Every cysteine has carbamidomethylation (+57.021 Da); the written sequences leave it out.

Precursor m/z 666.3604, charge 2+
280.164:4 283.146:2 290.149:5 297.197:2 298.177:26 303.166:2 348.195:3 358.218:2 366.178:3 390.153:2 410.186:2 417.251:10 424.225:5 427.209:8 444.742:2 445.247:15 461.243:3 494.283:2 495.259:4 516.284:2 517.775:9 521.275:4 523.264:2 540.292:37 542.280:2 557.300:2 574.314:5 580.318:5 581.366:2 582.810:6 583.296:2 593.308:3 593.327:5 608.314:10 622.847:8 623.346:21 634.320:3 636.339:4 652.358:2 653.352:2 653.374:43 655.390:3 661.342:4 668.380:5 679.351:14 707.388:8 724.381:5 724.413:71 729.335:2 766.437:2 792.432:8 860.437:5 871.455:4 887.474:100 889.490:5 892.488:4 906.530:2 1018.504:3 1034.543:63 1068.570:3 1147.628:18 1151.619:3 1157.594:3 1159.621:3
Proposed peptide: SPLFYAIIHDR [almost certain, 99%]
Molecular formula: C63H94N16O16 | Monoisotopic mass: 1330.7034 Da | Precursor error: +2.2 ppm | Share of listed intensity explained: 80% | Cleavages seen: 10 of 10 | Residues whose order the peaks leave open: none
Fragment matches:
ion	m/z
b3-18	280.164
y2	290.149
b3	298.177
internal-YAI	348.195
internal-IHD	366.178
y3-17	410.186
a4	417.251
internal-LFY	424.225
y3	427.209
b4	445.247
internal-LFYA	495.259
y8^2	517.775
internal-PLFY	521.275
y4-17	523.264
y4	540.292
y9^2	574.314
a5	580.318
b5	608.314
y10^2	622.847
y5-17	636.339
y5	653.374
b6-18	661.342
b6	679.351
y6-17	707.388
y6	724.413
b7	792.432
y7	887.474
y8	1034.543
y9	1147.628
b10	1157.594

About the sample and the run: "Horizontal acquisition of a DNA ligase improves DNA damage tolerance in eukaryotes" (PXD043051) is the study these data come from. Organism(s): Adineta vaga. Recorded for this sample: material: whole animal soluble protein extract. The peptides result from digestion with trypsin. Which instrument? timsTOF Pro.